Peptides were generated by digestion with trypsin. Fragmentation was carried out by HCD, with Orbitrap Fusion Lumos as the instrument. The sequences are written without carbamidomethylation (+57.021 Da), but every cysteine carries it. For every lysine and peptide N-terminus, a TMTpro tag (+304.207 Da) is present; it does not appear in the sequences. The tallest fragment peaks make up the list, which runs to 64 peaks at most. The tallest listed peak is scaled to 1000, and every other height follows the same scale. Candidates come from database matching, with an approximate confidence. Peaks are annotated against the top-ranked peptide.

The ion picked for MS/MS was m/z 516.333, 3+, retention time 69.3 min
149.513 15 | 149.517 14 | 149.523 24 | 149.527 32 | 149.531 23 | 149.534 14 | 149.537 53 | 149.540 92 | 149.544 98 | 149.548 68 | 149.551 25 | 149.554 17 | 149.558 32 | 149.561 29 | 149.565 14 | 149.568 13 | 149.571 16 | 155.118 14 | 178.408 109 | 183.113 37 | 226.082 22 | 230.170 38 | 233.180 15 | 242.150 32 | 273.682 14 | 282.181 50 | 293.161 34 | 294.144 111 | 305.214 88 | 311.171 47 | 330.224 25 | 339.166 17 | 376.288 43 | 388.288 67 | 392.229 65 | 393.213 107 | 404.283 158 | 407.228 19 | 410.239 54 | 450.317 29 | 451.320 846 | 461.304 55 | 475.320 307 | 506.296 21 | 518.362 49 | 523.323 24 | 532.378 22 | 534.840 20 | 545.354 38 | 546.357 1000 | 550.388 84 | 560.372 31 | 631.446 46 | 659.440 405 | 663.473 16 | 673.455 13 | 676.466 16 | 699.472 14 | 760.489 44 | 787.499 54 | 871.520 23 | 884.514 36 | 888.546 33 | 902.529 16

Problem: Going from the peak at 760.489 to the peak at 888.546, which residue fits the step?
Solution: The residue matching the gap of 128.057 is glutamine (Q), residue mass 128.059.

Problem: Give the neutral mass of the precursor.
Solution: (m/z − 1.00728) × 3 = 1545.977 Da.

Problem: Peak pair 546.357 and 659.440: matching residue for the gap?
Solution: Spacing 113.083 -> leucine or isoleucine (L/I), residue mass 113.084.

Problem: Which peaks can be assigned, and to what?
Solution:
451.320,y1
550.388,y2
663.473,y3
760.489,y4
888.546,y5
404.283,b1
475.320,b2
546.357,b3
659.440,b4
787.499,b5
884.514,b6
532.378,y2-H2O
871.520,y5-NH3
376.288,a1
518.362,a3
631.446,a4
226.082,int QN[Ammonia-loss]
242.150,int LQ
339.166,int LQN[Ammonia-loss]
305.214,tag ion

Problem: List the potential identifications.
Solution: VAALQN[Ammonia-loss]LVK - 90%

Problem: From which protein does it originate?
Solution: Importin subunit beta-1 (KPNB1, Q14974), residues 235 to 243.